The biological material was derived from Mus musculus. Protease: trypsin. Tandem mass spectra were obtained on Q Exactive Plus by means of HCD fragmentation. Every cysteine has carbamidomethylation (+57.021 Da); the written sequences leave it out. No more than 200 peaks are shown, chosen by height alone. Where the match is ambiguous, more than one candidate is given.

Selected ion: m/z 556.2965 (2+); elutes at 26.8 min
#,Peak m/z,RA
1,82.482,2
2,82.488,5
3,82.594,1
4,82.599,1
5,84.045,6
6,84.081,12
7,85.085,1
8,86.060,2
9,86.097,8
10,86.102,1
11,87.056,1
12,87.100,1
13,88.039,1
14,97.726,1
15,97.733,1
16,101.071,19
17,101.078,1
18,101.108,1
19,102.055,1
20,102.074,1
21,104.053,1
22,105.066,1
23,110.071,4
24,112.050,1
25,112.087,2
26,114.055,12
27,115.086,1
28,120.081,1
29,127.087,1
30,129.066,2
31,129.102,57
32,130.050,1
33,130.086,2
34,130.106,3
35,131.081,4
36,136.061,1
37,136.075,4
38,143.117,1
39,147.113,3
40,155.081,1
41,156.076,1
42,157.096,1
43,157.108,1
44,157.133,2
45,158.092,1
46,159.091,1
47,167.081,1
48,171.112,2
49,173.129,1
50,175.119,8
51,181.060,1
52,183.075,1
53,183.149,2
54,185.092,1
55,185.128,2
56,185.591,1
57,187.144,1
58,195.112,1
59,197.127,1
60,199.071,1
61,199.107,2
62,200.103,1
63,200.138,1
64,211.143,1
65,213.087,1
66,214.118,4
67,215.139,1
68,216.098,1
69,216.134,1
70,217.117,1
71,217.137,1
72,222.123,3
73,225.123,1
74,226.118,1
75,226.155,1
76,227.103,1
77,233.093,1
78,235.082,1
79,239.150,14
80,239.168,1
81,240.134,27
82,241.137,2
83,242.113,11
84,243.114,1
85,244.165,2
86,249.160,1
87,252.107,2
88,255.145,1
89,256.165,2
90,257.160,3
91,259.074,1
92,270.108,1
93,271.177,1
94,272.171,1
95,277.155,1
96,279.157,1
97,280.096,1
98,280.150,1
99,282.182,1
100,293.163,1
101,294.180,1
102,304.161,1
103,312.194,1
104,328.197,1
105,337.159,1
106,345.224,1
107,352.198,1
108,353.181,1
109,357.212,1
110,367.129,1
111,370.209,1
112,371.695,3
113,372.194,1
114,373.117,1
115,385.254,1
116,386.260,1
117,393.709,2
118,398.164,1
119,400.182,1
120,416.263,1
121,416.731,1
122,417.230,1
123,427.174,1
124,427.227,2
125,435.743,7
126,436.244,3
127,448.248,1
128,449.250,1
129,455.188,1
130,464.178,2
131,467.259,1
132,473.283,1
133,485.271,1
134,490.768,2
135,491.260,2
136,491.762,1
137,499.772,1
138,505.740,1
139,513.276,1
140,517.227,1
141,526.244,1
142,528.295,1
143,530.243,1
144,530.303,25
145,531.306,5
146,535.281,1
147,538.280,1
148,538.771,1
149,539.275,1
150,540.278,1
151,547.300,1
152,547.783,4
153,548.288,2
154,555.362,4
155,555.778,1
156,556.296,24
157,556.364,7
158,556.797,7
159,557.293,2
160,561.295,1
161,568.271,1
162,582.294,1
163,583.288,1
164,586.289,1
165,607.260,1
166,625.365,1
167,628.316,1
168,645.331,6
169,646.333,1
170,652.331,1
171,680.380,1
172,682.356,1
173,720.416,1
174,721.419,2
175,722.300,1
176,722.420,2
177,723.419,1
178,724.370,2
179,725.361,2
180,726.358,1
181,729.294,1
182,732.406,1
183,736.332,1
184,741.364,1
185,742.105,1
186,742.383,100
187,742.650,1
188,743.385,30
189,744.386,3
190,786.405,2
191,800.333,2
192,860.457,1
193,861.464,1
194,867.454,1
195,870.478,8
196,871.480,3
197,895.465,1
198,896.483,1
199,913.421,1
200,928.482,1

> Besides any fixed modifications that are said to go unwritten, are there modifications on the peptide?
Yes. To be listed: acetylation on the N-terminus.

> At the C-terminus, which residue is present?
Arginine, symbol R.

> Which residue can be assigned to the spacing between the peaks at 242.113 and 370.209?
Subtraction gives 128.096, which matches the residue mass of lysine (K) (128.095).

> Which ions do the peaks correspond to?
immonium Q-NH3 (84.045); immonium K-NH3 (84.081); immonium K-NH3 13C (85.085); a1 (86.060); immonium L/I (86.097); immonium L/I 13C (87.100); immonium D (88.039); immonium Q (101.071); immonium K (101.108); immonium R-NH3 (112.087); b1 (114.055); int. GA (129.066); int. GL-CO (143.117); y1-H2O (157.108); y1-NH3 (158.092); int. GL (171.112); y1 (175.119); int. PD-CO (185.092); int. PD (213.087); a2 (214.118); int. KP (226.155); b2 (242.113); b2 13C (243.114); int. QK (257.160); int. PDG (270.108); y2-NH3 (271.177); y3-NH3 (328.197); y3 (345.224); b3-H2O (352.198); b3-NH3 (353.181); b3 (370.209); y8^2 (371.695); y8^2 13C (372.194); int. PDGGA (398.164); y4 (416.263); y9-NH3^2 (427.227); y9^2 (435.743); y9^2 13C (436.244); int. PDGGAG (455.188); b4 (467.259); y5 (473.283); y10-H2O^2 (490.768); y10-NH3^2 (491.260); y10-NH3^2 13C (491.762); y10^2 (499.772); y6-NH3 (513.276); y6 (530.303); y6 13C (531.306); precursor-NH3^2 (547.783); precursor-NH3^2 13C (548.288); precursor^2 (556.296); precursor^2 13C (556.797); y7 (645.331); y7 13C (646.333); y8-H2O (724.370); y8-NH3 (725.361); y8-NH3 13C (726.358); y8 (742.383); y8 13C (743.385); y8 13C2 (744.386); y9 (870.478); y9 13C (871.480)

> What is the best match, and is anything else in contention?
[Acetyl]-AQKPDGGAGLR
Confidence: 0.99